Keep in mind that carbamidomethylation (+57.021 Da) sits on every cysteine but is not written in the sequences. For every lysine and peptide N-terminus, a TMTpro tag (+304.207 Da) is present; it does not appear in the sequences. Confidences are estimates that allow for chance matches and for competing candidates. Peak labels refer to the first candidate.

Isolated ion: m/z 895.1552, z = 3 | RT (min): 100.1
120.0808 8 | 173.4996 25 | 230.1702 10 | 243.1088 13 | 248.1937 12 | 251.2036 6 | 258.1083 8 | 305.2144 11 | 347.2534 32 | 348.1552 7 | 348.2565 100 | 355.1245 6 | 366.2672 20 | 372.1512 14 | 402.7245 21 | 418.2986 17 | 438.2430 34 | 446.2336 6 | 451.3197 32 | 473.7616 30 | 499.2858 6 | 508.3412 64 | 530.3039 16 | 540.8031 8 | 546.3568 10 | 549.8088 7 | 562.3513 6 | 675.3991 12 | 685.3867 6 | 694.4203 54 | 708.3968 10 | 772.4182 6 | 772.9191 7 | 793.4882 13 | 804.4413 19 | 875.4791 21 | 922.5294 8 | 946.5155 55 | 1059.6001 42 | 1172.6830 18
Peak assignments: 508.3412 -> y(2)+, 946.5155 -> b(6)+, 694.4203 -> y(3)+, 1059.6001 -> b(7)+, 451.3197 -> y(1)+, 875.4791 -> b(5)+, 804.4413 -> b(4)+, 1172.6830 -> b(8)+, 418.2986 -> b(1)+, 372.1512 -> NQE internal, 243.1088 -> NQ internal, 793.4882 -> y(4)+, 675.3991 -> b(3)+, 305.2144 -> intact tag, 546.3568 -> b(2)+, 258.1083 -> QE internal, 922.5294 -> y(5)+, 120.0808 -> imm(F), 348.1552 -> EFA internal
ID: LQEEAALINQEFAEVWGK, 0.99
Precursor mass error: -2.8 ppm
Matched intensity: 53%
Bond coverage: 13 of 17
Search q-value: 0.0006
Protein: Angiotensin-converting enzyme (Ace, P47820)
Protein positions: 88-105
Neutral mass: 2682.444 Da

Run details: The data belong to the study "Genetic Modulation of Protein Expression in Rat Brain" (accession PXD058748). The sample originates from Rattus norvegicus. Recorded for this sample: material: whole brain. Digestion was done with trypsin. Tandem mass spectra were obtained on Orbitrap Fusion by means of HCD fragmentation.